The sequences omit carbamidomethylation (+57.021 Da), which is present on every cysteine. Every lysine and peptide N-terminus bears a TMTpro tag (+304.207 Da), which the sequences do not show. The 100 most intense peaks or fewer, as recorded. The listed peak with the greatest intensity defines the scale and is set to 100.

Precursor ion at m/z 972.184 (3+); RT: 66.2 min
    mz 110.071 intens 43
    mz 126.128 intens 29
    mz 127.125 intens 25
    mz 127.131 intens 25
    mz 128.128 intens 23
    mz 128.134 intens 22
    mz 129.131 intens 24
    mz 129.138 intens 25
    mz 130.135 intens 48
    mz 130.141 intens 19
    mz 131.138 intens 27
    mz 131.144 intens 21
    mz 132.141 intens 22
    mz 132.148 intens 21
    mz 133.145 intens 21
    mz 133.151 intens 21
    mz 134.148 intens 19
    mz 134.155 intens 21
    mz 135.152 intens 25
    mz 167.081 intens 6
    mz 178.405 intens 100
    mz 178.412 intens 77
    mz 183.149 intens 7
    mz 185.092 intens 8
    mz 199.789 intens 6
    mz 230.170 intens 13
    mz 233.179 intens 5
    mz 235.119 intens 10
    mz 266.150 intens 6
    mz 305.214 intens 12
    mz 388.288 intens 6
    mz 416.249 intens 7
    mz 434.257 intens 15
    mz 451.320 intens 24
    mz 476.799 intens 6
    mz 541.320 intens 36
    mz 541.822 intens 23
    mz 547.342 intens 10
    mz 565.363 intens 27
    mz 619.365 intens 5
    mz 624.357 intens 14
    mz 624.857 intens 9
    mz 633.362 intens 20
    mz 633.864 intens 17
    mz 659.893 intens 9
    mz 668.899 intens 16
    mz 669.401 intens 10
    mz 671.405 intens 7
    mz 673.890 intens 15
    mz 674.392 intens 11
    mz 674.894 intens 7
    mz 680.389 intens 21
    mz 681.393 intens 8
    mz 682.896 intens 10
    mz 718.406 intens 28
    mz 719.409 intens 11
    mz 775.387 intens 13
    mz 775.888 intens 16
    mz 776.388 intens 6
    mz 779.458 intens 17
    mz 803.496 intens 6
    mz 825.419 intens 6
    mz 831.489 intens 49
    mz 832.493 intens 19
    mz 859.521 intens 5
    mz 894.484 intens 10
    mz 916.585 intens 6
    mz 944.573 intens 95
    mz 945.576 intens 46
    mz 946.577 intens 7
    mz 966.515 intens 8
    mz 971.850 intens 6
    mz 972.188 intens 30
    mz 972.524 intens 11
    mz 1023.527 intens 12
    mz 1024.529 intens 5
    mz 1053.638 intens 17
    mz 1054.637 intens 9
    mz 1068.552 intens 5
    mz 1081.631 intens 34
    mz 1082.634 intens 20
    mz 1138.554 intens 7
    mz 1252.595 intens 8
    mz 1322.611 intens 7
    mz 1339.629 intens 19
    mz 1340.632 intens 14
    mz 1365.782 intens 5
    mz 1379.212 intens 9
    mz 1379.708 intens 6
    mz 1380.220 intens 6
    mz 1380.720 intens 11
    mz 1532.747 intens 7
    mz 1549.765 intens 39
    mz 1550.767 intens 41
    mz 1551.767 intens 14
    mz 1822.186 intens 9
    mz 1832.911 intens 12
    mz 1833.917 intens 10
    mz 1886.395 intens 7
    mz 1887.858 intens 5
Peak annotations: 451.32 y1 +K, 565.36 y2 +N, 680.39 y3 +D, 779.46 y4 +V, 894.48 y5 +D, 1023.53 y6 +E, 1138.55 y7 +D, 1252.60 y8 +N, 1339.63 y9 +S, 1549.77 y11 +PI, 775.39 y11 2+, 1832.91 y14 +PSV, 434.26 b1 +E, 547.34 b2 +I, 718.41 b4 +GN, 831.49 b5 +L, 944.57 b6 +L, 1081.63 b7 +H, 541.32 b7 2+, 633.36 b9 2+ +PS, 682.90 b10 2+ +V, 1322.61 y9-NH3, 1532.75 y11-NH3, 624.36 b9-H2O 2+, 673.89 b10-H2O 2+, 803.50 a5, 1053.64 a7, 971.85 prec 3+, 167.08 internal PS-H2O, 185.09 internal PS, 235.12 internal HP, 110.07 immonium H, 305.21 intact tag, 126.13 reporter ion, 127.13 reporter ion, 127.13 reporter ion, 128.13 reporter ion, 128.13 reporter ion, 129.13 reporter ion, 129.14 reporter ion, 130.14 reporter ion, 130.14 reporter ion, 131.14 reporter ion, 131.14 reporter ion, 132.14 reporter ion, 132.15 reporter ion, 133.15 reporter ion, 133.15 reporter ion, 134.15 reporter ion, 134.16 reporter ion, 135.15 reporter ion, 541.82 b7 2+ isotope, 624.86 b9-H2O 2+ isotope, 633.86 b9 2+ isotope, 674.39 b10-H2O 2+ isotope, 674.89 b10-H2O 2+ 2nd isotope, 681.39 y3 isotope, 719.41 b4 isotope, 775.89 y11 2+ isotope, 776.39 y11 2+ 2nd isotope, 832.49 b5 isotope, 945.58 b6 isotope, 946.58 b6 2nd isotope, 972.19 prec 3+ isotope, 972.52 prec 3+ 2nd isotope, 1024.53 y6 isotope, 1054.64 a7 isotope, 1082.63 b7 isotope, 1340.63 y9 isotope, 1550.77 y11 isotope, 1551.77 y11 2nd isotope, 1833.92 y14 isotope
Putative peptide: EIGNLLHPSVPISNDEDVDNK selected as M+1
P(correct): 60%
Lower-ranked matches: none of these (40%)
Precursor neutral mass: 2913.530 Da (M+1 peak)

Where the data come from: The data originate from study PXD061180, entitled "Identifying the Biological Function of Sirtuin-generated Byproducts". Species: Homo sapiens. Sample details: strain: HCT116; material: cell lysate; extract: soluble fraction after 48-58 °C heat gradient; multiplexed treatments: water control, O-acetyl-ADP-ribose, ADP-ribose, nicotinamide, NAD, AMP (1 mM each). Enzyme: trypsin. Spectra were acquired by HCD fragmentation; the instrument was Orbitrap Fusion Lumos.